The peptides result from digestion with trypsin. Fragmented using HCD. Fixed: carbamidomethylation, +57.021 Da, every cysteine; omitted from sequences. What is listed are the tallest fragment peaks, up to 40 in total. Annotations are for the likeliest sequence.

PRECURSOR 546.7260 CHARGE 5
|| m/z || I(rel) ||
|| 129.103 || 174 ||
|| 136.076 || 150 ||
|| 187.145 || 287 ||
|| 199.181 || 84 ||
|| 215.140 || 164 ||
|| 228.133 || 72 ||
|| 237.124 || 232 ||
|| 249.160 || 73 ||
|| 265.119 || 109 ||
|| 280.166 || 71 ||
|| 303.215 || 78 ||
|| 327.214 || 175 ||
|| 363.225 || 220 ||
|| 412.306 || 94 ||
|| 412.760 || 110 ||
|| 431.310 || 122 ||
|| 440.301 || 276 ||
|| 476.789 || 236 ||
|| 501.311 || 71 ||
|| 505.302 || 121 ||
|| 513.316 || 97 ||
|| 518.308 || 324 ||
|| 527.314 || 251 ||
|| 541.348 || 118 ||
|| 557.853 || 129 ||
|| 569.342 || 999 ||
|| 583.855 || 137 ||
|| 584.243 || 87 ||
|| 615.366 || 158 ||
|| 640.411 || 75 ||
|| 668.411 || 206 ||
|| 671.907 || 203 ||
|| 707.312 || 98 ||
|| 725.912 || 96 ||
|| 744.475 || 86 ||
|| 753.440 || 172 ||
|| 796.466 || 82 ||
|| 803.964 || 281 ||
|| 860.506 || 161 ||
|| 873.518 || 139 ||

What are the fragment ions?
  303.215 y2 +RK
  431.310 y3 +K
  744.475 y6 +ALE
  873.518 y7 +E
  501.311 y8++ +K
  557.853 y9++ +L
  615.366 y10++ +D
  671.907 y11++ +I
  753.440 y12++ +Y
  803.964 y13++ +T
  860.506 y14++ +I
  327.214 b3 +RAV
  440.301 b4 +I
  569.342 b5 +E
  668.411 b6 +V
  796.466 b7 +Q
  129.103 y1-H2O
  412.306 a4
  541.348 a5
  187.145 TL-CO internal
  215.140 TL internal
  228.133 VQ internal
  237.124 TY-CO internal
  265.119 TY internal
  136.076 imm(Y)

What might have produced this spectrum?
RAVIEVQTLITYIDLKEALEKRK, 99%

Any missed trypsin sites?
The missed-cleavage count is 4, with no cut after R1, K16, K21 and R22.

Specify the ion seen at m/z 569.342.
m/z 569.342 is b5: the first 5 residues (RAVIE), charge 1+.

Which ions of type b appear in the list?
b3, b4, b5, b6 and b7.

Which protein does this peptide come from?
BAG family molecular chaperone regulator 5 (BAG5, Q9UL15), residues 334 to 356.